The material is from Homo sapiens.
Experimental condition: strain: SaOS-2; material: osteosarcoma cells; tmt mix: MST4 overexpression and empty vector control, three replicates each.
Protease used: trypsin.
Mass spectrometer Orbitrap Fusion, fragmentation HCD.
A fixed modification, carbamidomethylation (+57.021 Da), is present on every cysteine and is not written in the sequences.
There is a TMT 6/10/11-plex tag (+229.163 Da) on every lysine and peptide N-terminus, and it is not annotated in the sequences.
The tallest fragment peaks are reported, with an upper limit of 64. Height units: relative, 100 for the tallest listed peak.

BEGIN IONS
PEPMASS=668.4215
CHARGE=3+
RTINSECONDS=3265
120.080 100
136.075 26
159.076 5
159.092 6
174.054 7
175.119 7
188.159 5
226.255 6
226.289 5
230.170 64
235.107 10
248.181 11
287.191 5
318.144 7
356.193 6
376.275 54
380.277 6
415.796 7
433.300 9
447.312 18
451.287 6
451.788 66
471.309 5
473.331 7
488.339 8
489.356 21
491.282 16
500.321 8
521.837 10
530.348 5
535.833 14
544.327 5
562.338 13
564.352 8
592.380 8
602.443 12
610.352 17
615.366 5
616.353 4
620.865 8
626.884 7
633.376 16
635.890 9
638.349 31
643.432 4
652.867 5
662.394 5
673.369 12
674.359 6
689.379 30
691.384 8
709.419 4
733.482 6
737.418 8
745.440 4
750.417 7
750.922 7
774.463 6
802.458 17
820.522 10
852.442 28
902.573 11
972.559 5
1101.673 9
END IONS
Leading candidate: KSIDPALSMLIK
Match confidence: 0.99
Molecular formula: C83[13C]12H166N17[15N]3O23S
Precursor error: -2.1 ppm
Matched intensity: 35%
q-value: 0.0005
Precursor neutral mass: 2002.243 Da
Order taken from the database: K1-D4
Explained peaks: tag ion at 230.17; y1 at 376.28; b4++ at 451.79; y2 at 489.36; b5++ at 500.32; b6++ at 535.83; b7++ at 592.38; y3 at 602.44; b8-H2O++ at 626.88; b8++ at 635.89; y4 at 733.48; y5 at 820.52; b4 at 902.57; y8 at 1101.67